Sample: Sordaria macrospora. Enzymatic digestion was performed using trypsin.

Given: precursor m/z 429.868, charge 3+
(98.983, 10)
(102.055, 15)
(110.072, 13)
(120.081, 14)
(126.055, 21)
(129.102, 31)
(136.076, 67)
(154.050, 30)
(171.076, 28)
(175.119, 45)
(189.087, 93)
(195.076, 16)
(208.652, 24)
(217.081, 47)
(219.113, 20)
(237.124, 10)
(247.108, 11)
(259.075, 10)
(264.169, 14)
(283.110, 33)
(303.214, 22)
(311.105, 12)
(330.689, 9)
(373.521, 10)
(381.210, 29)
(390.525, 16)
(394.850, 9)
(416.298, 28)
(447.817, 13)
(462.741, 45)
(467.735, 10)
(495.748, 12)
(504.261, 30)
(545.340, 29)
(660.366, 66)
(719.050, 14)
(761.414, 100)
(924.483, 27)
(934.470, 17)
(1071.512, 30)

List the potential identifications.
SEM[Oxidation]YTDELKR - 0.99

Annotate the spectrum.
761.414 y6; 189.087 a2; 136.076 imm Y; 660.366 y5; 217.081 b2; 462.741 y7++; 175.119 y1; 283.110 int M[Oxidation]Y-CO; 1071.512 y8; 545.340 y4; 381.210 y6++; 416.298 y3; 924.483 y7; 208.652 y3++; 303.214 y2; 102.055 imm E; 264.169 y4-H2O++; 311.105 int M[Oxidation]Y; 330.689 y5++

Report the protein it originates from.
GRIP domain-containing protein (SMACR_06837, A0A8S8ZL06), residues 223 to 232.

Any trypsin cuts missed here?
1 in total, after K9.